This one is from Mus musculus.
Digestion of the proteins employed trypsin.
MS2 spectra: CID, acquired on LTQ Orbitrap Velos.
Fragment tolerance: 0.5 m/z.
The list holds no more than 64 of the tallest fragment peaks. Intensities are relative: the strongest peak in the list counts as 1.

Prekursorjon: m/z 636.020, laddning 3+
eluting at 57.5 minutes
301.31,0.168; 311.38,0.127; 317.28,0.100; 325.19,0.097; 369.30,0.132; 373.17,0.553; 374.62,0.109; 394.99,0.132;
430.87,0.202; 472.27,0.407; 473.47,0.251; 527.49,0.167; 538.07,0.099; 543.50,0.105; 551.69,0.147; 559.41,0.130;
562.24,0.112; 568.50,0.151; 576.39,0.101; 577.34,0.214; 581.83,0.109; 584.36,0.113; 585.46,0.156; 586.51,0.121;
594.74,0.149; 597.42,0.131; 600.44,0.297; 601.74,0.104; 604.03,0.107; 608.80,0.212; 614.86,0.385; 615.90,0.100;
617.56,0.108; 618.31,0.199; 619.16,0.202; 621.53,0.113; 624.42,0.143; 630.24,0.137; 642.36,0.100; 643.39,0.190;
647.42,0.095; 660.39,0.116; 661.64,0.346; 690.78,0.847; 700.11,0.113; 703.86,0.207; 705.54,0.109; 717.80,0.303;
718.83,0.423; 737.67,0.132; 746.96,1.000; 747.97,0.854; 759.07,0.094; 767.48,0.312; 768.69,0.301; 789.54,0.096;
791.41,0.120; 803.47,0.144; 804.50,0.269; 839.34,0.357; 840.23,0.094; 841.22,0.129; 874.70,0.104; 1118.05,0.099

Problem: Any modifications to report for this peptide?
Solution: Yes; oxidation on M12.

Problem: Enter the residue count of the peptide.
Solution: It contains 18 residues.

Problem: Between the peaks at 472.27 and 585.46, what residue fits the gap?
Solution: The gap equals 113.19 and corresponds to leucine or isoleucine (L/I), which has a residue mass of 113.08.

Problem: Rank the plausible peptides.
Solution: ASAALLDKLYAM(ox)GLVPTR 99%

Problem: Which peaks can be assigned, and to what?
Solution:
373.17  y3 +PTR
472.27  y4 +V
585.46  y5 +L
789.54  y7 +M(ox)G
690.78  y12++
746.96  y13++ +L
803.47  y14++ +L
839.34  y15++ +A
874.70  y16++ +A
301.31  b4
527.49  b6 +LL
559.41  b11++
661.64  b13++ +M(ox)G
717.80  b14++ +L
767.48  b15++ +V
642.36  b7 or y6
630.24  precursor-H2O+++

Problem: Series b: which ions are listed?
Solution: b4, b6, b11, b13, b14 and b15.